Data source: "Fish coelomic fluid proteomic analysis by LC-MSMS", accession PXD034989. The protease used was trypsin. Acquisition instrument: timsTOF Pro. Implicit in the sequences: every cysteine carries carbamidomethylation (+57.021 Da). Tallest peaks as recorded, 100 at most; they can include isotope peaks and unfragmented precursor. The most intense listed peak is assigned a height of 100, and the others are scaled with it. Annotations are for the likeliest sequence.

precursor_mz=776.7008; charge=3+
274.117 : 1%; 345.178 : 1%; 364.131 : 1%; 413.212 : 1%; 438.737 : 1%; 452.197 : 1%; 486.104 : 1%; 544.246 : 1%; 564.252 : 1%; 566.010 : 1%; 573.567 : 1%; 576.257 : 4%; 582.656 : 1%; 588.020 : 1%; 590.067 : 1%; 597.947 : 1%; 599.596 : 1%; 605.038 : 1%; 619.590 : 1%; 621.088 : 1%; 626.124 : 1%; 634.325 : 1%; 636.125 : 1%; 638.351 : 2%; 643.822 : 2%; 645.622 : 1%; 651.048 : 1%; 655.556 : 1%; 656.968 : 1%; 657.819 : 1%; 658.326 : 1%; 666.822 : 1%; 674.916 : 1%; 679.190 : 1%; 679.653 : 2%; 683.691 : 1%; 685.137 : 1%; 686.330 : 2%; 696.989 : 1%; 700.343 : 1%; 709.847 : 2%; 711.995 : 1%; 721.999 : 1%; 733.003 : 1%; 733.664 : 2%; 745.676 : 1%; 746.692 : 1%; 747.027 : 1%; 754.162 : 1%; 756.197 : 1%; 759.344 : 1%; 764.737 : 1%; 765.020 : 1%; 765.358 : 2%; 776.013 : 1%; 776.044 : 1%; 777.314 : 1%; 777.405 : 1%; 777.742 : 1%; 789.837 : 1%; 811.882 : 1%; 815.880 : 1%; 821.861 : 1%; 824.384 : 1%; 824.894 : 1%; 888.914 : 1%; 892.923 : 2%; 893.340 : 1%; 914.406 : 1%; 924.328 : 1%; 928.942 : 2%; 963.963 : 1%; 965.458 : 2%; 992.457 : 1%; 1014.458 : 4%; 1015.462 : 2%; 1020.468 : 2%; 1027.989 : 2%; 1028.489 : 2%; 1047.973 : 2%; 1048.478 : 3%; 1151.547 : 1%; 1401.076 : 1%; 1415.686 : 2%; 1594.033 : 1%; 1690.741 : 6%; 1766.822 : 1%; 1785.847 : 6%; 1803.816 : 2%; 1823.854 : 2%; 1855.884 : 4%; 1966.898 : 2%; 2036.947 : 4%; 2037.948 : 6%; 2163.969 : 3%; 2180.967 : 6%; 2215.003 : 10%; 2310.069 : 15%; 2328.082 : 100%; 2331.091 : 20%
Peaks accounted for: 638.351 is y5+; 1014.458 is y8+ +TCD; 576.257 is y9++ +H; 709.847 is y12++ +GPL; 824.384 is y14++ +QT; 892.923 is y15++ +H; 1855.884 is y16+ +A; 963.963 is y17++ +A; 1027.989 is y18++ +Q; 2215.003 is y19+ +C; 274.117 is b2+ +LC; 544.246 is b5+ +QAA; 657.819 is b12++; 1415.686 is b13+ +T; 1690.741 is b15+ +CD; 1803.816 is b16+ +I; 1966.898 is b17+ +Y; 1047.973 is b18++ +Q; 345.178 is y3-NH3+; 815.880 is y14-NH3++; 1766.822 is y15-H2O+; 2036.947 is y18-H2O+; 1785.847 is b16-H2O+; 2163.969 is b19-H2O+; 2328.082 is p+; 658.326 is b12++ M+1; 1015.462 is y8+ M+1; 1028.489 is y18++ M+1; 1048.478 is b18++ M+1; 2037.948 is y18-H2O+ M+1
First choice: LCQAAHQTGPLHTCDIYQSK
Reliability: very strong
Could also be: none in contention
Modifications: only the fixed ones
Molecular formula: C98H154N30O32S2
Explained intensity: 62%
Protein match: Angiotensin-converting enzyme (GSONMT00002104001, A0A060WQA2)
Neutral mass: 2327.081 Da